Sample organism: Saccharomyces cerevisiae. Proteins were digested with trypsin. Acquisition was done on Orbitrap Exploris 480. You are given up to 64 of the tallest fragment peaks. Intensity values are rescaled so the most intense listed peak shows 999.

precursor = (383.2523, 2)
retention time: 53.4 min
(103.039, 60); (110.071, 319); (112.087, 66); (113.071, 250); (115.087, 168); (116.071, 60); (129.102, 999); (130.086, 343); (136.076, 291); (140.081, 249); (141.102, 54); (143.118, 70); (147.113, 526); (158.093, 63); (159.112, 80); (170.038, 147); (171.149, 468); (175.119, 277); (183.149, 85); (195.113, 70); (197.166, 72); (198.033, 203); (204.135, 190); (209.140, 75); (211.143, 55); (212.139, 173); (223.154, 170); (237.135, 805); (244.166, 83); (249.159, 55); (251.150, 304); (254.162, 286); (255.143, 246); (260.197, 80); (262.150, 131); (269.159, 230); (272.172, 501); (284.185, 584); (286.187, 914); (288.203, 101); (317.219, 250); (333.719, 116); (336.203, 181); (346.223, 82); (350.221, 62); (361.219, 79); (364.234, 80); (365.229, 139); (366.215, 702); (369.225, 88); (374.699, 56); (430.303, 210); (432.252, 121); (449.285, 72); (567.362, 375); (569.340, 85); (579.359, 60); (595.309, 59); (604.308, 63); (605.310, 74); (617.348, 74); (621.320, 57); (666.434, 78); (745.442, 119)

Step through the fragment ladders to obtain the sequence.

The precursor ion (m/z 383.2523, charge 2+) has a neutral mass of 764.490 Da.

y-ion series, C-terminus onward, starting at 19.018 (water plus a proton):
y1 147.113: +128.095 = K
y2 204.135: +57.022 = G
y3 317.219: +113.084 = L/I
y4 430.303: +113.084 = L/I
y5 567.362: +137.059 = H
y6 666.434: +99.072 = V
Whole peptide (MH+) minus the last y ion: 99.06 = V

b series, N-terminal end first, starting from the mass of a proton (1.007):
b? 336.203: +335.196 = a gap, left open
b? 449.285: +113.082 = L/I
From the last b ion to the whole peptide (MH+ - H2O): 298.20 = a gap, left open

The peptide matched here is VVHILGK; its mass is calculated as 764.491 Da. Telling L from I takes more than these masses.

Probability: 0.99
Ion assignments: 147.113: y1 | 204.135: y2 | 317.219: y3 | 430.303: y4 | 567.362: y5 | 284.185: y5 2+ | 666.434: y6 | 333.719: y6 2+ | 336.203: b3 | 449.285: b4 | 129.102: y1-H2O | 130.086: y1-NH3 | 171.149: a2 | 350.221: VHI internal | 364.234: HIL internal | 110.071: immonium H